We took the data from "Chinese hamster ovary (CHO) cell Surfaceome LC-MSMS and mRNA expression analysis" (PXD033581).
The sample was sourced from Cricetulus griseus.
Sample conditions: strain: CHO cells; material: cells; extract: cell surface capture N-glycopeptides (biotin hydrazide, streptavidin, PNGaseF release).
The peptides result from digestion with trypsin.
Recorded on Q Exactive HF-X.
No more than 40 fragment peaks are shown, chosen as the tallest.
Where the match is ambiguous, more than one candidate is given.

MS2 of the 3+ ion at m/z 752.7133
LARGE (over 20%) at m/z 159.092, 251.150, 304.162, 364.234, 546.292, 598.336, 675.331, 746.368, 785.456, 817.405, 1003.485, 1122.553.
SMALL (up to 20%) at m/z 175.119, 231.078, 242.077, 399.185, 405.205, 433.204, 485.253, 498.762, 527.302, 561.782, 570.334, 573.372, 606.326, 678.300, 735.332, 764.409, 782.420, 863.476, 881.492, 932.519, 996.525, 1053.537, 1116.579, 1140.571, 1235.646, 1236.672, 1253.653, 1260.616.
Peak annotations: 175.119 y1 +R, 304.162 y2 +E, 433.204 y3 +E, 546.292 y4 +I, 675.331 y5 +E, 746.368 y6 +A, 817.405 y7 +A, 1003.485 y8 +W, 1116.579 y9 +L, 1260.616 y11 +GS, 251.150 b2 +IH, 364.234 b3 +L, 527.302 b4 +Y, 598.336 b5 +A, 782.420 b7 +PS, 881.492 b8 +V, 996.525 b9 +N[Deamidated], 498.762 b9++, 1053.537 b10 +G, 1140.571 b11 +S, 1253.653 b12 +L, 764.409 b7-H2O, 863.476 b8-H2O, 1122.553 b11-H2O, 561.782 b11-H2O++, 1235.646 b12-H2O, 399.185 int. PSVN[Deamidated], 485.253 int. HLYA, 159.092 imm. W
Rank 1: IHLYAPSVN[Deamidated]GSLWAAEIEER (prob. 0.99)
Mods: deamidation on N9
Theoretical neutral mass: 2255.1222 Da
Mass error: -1.8 ppm
Explained intensity: 89%